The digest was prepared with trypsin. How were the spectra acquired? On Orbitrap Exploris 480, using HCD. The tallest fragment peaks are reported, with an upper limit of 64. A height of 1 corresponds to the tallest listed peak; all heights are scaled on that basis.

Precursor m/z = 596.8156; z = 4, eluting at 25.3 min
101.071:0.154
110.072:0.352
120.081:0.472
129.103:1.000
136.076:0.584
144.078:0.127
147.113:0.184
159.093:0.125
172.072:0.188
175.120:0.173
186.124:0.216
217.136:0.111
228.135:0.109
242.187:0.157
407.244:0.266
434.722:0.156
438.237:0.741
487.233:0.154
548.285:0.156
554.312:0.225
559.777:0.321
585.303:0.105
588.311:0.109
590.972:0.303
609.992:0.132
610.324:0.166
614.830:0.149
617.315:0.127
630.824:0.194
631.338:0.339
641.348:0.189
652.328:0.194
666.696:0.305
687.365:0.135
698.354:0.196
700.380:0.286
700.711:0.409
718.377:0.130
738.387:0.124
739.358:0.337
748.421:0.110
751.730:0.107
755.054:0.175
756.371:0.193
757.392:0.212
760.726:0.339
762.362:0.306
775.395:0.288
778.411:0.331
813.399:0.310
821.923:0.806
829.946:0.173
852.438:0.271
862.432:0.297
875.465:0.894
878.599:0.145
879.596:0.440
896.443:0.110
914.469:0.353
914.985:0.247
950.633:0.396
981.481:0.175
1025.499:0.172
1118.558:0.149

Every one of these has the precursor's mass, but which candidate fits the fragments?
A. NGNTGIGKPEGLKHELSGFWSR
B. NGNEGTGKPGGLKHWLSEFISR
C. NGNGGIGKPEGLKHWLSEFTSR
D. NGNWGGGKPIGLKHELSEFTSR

A fits best. Tally of matched b and y ions: 18 for A, 5 for B, 9 for C and 8 for D.

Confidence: 0.99
Assigned peaks: imm(H) at 110.072 | imm(F) at 120.081 | a2+ at 144.078 | imm(W) at 159.093 | b2+ at 172.072 | y1+ at 175.120 | internal GIG at 228.135 | y14+++ at 548.285 | y9++ at 559.777 | y15+++ at 590.972 | y16+++ at 609.992 | y16+++ iso1 at 610.324 | y5+ at 652.328 | y18+++ at 666.696 | y19+++ at 700.380 | y19+++ iso1 at 700.711 | y20+++ at 738.387 | y6+ at 739.358 | y21+++ at 757.392 | y14-NH3++ at 813.399 | y14++ at 821.923 | y7+ at 852.438 | y16++ at 914.469 | y8+ at 981.481 | b11+ at 1025.499 | y9+ at 1118.558
Probable second peptide in the scan: HGVIFSDGTPFNAEAVK [z=3] - y1+ at 147.113 | b4+ at 407.244 | b5+ at 554.312 | b7+ at 756.371 | y7+ at 778.411 | y8+ at 875.465